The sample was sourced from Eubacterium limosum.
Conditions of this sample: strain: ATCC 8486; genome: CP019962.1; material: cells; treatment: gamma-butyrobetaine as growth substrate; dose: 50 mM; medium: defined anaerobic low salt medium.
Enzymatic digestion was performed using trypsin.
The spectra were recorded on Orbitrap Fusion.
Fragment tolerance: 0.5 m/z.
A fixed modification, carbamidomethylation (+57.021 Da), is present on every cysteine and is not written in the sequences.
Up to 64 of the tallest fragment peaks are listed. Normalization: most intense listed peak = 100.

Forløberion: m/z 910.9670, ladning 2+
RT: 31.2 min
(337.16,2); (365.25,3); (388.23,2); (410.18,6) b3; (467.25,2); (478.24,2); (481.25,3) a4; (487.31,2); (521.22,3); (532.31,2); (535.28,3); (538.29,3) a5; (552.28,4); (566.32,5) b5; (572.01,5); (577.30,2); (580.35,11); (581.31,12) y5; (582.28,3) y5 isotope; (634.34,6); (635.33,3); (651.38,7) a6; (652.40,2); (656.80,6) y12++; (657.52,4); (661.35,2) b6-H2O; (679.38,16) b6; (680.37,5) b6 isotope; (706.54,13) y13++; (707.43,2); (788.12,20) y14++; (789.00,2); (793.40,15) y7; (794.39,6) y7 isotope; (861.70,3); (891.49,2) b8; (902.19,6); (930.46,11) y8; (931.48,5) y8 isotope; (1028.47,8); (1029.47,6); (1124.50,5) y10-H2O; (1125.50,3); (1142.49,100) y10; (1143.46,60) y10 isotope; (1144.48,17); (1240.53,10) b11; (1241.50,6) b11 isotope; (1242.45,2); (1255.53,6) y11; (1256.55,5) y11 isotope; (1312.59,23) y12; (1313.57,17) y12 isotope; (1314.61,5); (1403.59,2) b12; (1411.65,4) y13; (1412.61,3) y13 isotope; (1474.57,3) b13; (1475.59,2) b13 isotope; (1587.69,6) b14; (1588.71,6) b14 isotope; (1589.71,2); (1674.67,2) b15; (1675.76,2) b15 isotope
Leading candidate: VFYVGLPDHPDYALSK, almost certain
Elemental formula: C87H125N19O24
Calculated mass: 1819.9145 Da
Share of listed intensity explained: 78%
Cleavages seen: 12 of 15
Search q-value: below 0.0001
Measured neutral mass: 1819.919 Da